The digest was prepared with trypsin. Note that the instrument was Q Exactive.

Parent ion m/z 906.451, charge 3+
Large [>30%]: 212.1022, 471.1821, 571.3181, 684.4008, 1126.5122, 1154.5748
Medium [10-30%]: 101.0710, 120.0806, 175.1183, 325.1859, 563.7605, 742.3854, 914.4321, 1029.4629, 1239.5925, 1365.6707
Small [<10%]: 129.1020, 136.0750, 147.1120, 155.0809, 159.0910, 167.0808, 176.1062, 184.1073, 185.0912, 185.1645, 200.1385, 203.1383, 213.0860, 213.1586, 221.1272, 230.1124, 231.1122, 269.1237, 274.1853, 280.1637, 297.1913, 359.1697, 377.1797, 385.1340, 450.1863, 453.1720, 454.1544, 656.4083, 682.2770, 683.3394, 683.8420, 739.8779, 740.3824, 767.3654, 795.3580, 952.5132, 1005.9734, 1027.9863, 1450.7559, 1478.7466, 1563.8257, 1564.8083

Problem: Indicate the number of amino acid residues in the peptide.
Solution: The peptide is 25 residues long.

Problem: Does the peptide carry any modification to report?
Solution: Nope.

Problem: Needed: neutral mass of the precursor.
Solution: 2716.331 Da, calculated as (m/z − 1.00728) × 3.

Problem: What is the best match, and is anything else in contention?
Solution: ARTLEIPGNSDPNIIPDGDFSSFVR
Match confidence: confident, 99%

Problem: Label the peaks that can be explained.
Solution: y10 1126.5122; b11 1154.5748; b6 684.4008; internal-PN 212.1022; b5 571.3181; internal-PGNSD 471.1821; y6 742.3854; y8 914.4321; imm. F 120.0806; internal-PNI 325.1859; y1 175.1183; y11 1239.5925; y9 1029.4629; b13 1365.6707; y10 2+ 563.7605; a6 656.4083; internal-PDGD 385.1340; internal-DP-CO 185.0912; b14 2+ isotope 740.3824; internal-PN-CO 184.1073; b14 2+ 739.8779; b9 952.5132; internal-DP 213.0860; b13 2+ isotope 683.8420; a14 1450.7559; b14 1478.7466; b13 2+ 683.3394; internal-PGN 269.1237; internal-PG 155.0809; y2 274.1853

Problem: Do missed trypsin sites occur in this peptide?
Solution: 1, C-terminal to R2.

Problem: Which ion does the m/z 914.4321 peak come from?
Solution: The signal at m/z 914.4321 is annotated y8: the last 8 residues (GDFSSFVR), charge 1+.

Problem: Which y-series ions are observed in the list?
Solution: y1, y2, y6, y8, y9, y10 and y11.